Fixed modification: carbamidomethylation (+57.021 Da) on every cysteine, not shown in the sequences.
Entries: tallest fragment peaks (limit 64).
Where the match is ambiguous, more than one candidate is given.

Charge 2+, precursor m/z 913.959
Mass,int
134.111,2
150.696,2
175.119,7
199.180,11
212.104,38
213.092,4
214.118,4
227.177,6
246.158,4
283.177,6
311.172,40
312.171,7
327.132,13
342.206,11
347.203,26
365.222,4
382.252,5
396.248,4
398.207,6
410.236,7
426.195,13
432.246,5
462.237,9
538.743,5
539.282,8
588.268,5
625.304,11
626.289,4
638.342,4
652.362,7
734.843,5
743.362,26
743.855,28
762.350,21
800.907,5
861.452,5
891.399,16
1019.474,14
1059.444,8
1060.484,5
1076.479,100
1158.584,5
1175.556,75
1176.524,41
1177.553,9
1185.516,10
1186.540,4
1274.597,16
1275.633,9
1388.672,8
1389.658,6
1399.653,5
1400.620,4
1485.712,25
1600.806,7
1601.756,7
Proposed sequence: ILDPNVVGQEHYDTAR (0.99)
Formula: C79H123N23O27; Explained intensity: 69%; Bonds covered: 14 of 15; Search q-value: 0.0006
Assignments: y(1) 175.12 | y(2) 246.16 | y(3) 347.20 | y(4) 462.24 | y(5) 625.30 | y(6) 762.35 | y(7) 891.40 | y(8) 1019.47 | y(9) 1076.48 | y(9)++ 538.74 | y(10) 1175.56 | y(10)++ 588.27 | y(11) 1274.60 | y(12) 1388.67 | y(13) 1485.71 | y(13)++ 743.36 | b(2) 227.18 | b(3) 342.21 | b(6) 652.36 | y(9)-NH3 1059.44 | y(13)-NH3++ 734.84 | a(2) 199.18 | PN internal 212.10 | NV internal 214.12 | PNV internal 311.17 | DPN internal 327.13

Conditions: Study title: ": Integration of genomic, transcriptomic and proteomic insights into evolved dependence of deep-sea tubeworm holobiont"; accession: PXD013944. Conditions of this sample: organism: Paraescarpia echinospica with endosymbiont; material: trophosome; setting: deep-sea cold seep. Digested with trypsin. Run on LTQ Orbitrap.